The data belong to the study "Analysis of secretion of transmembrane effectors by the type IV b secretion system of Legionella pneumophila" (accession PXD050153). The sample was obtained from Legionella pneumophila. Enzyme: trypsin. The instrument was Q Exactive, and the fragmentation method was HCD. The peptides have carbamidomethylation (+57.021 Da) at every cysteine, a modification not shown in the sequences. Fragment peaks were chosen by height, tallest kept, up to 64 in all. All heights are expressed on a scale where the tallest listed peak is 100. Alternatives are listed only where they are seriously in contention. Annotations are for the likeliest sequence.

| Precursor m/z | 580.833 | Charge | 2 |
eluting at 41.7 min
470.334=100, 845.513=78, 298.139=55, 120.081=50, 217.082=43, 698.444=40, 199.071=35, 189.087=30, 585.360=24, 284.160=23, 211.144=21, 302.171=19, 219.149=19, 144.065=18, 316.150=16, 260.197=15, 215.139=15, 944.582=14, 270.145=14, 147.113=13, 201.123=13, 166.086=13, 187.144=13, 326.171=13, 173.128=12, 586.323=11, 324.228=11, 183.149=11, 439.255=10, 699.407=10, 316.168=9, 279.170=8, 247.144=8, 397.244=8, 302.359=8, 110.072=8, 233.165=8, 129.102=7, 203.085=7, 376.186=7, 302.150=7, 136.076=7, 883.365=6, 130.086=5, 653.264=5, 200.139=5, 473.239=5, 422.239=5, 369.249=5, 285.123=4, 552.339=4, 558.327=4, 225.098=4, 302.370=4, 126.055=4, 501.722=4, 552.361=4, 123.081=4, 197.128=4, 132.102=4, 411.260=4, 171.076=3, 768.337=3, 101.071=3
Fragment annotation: 147.113 -> y1 | 260.197 -> y2 | 470.334 -> y4 | 585.360 -> y5 | 698.444 -> y6 | 845.513 -> y7 | 944.582 -> y8 | 217.082 -> b2 | 316.150 -> b3 | 129.102 -> y1-H2O | 130.086 -> y1-NH3 | 199.071 -> b2-H2O | 298.139 -> b3-H2O | 189.087 -> a2 | 173.128 -> internal TV-CO | 183.149 -> internal PL-CO | 201.123 -> internal TV | 211.144 -> internal PL | 219.149 -> internal VF-CO | 247.144 -> internal VF | 324.228 -> internal PLI | 326.171 -> internal IDP | 376.186 -> internal FID | 439.255 -> internal IDPL | 473.239 -> internal FIDP | 120.081 -> imm(F)
Peptide: DTVFIDPLIK, probability 99%
PTMs: none | Formula: C55H89N11O16 | Calculated monoisotopic mass: 1159.6489 Da | Intensity explained: 70% | Bond coverage: 7 of 9 | Observed mass: 1159.651 Da | Order taken from the database: D1-T2, P7-L8